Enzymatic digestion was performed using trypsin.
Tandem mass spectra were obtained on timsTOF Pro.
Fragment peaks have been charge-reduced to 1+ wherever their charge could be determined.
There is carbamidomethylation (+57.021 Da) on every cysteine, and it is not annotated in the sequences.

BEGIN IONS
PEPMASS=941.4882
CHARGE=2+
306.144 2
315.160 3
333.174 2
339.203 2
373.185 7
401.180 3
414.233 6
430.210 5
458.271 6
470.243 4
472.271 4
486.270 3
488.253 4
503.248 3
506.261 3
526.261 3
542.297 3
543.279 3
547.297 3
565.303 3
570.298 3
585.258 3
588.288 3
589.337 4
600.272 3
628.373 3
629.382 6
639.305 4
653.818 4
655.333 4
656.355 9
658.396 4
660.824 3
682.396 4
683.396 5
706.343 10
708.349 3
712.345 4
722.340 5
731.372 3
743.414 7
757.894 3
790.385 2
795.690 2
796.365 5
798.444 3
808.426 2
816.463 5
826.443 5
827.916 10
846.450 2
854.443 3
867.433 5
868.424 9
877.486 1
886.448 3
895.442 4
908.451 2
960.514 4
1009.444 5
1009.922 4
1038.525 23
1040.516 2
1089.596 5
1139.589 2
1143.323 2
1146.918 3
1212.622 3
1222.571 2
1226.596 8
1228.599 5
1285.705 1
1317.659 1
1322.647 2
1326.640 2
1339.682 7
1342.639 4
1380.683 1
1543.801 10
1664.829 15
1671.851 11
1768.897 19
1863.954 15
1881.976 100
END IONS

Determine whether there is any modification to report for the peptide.
Yes, it carries deamidation on N16.

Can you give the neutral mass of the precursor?
Take the m/z, subtract 1.00728, multiply what remains by 2, and you get 1880.962 Da.

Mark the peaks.
- 333.174: y3
- 682.396: y6
- 1038.525: y10
- 1139.589: y11
- 570.298: y11²⁺
- 1226.596: y12
- 1339.682: y13
- 1543.801: y15
- 1671.851: y16
- 1768.897: y17
- 339.203: b3
- 486.270: b4
- 743.414: b7
- 1664.829: b16
- 868.424: b17²⁺
- 414.233: y4-H2O
- 867.433: y8-NH3
- 1322.647: y13-NH3
- 827.916: y16-NH3²⁺
- 526.261: b5-NH3
- 826.443: b8-H2O
- 1881.976: p
- 373.185: internal-PQF
- 430.210: internal-PQFG

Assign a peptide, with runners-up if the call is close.
LPQFGISTPGSDLHVN[Deamidated]AK
Certainty: good

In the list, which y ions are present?
y3, y6, y10, y11, y12, y13, y15, y16 and y17.